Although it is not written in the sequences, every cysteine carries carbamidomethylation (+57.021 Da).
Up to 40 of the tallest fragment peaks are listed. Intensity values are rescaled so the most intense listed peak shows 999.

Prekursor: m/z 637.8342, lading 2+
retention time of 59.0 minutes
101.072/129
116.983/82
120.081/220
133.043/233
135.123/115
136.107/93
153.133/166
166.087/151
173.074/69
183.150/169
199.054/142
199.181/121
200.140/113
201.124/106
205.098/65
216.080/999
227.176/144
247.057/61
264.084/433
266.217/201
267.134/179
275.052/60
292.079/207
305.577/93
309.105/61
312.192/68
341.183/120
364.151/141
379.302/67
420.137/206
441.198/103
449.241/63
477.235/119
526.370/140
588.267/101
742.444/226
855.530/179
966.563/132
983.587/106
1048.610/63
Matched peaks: {"immonium Q": 101.072, "immonium F": 120.081, "a1": 133.043, "y1-H2O": 135.123, "y1-NH3": 136.107, "y1": 153.133, "int. IL-CO": 199.181, "int. IL": 227.176, "a2": 264.084, "y2": 266.217, "b2": 292.079, "int. TDF": 364.151, "y3": 379.302, "b3": 420.137, "int. LTDF": 477.235, "y4": 526.370, "y6": 742.444, "y7": 855.530, "y8-NH3": 966.563, "y8": 983.587}
Putative peptide: CMQLTDFILK[+6.0201], very high
Modifications: a heavy SILAC label on K10
Molecular formula: C50[13C]6H93N13O16S2
Matched intensity: 54%
Backbone bonds with an ion: 7 of 9
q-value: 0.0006

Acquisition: The sample material stems from Mus musculus. The sample: treatment: pulsed SILAC heavy lysine diet. Protein digestion was performed with trypsin. Method used for fragmentation: HCD.